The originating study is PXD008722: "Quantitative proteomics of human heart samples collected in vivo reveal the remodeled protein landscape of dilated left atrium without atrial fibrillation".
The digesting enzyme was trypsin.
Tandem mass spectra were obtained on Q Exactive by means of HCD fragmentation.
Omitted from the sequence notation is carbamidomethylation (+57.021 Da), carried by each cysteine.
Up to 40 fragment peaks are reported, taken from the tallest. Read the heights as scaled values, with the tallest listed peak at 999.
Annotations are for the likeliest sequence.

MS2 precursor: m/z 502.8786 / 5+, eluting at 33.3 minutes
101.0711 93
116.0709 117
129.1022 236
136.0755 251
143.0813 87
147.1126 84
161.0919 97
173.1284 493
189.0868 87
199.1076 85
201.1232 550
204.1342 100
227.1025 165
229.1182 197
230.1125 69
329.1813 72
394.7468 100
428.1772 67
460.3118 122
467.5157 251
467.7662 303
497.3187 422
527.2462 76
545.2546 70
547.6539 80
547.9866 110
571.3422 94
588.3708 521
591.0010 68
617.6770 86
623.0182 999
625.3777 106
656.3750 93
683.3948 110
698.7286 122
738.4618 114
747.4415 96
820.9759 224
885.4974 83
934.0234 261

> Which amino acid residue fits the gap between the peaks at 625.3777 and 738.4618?
Spacing 113.0841 -> leucine or isoleucine (L/I), residue mass 113.0841.

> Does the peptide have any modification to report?
None to report.

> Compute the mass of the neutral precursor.
2509.357 Da, i.e. (m/z − 1.00728) × 5.

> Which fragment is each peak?
y15^3+	623.0182
a2	201.1232
y4	497.3187
y15^2+	934.0234
y13^2+	820.9759
b2	229.1182
int(PE)	227.1025
y18^3+	698.7286
y6	738.4618
y13^3+ isotope	547.9866
y11^2+	683.3948
y5	625.3777
int(ST-CO)	161.0919
y12^2+	747.4415
immonium Q	101.0711
int(ST)	189.0868
int(PE-CO)	199.1076
y14^2+	885.4974
y13^3+	547.6539
b6-H2O	527.2462
int(TGAV)	329.1813
b6	545.2546
int(TGA)	230.1125

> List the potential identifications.
  VESTGAVPEFKEEKLQLQPKPR	very strong, 99%

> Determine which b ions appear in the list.
b2 and b6.

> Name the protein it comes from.
Hydroxysteroid dehydrogenase-like protein 2 (HSDL2, Q6YN16), residues 285 to 306.

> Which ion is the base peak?
The annotation at m/z 623.0182 is y15^3+, which stands for the last 15 residues (PEFKEEKLQLQPKPR), charge 3+.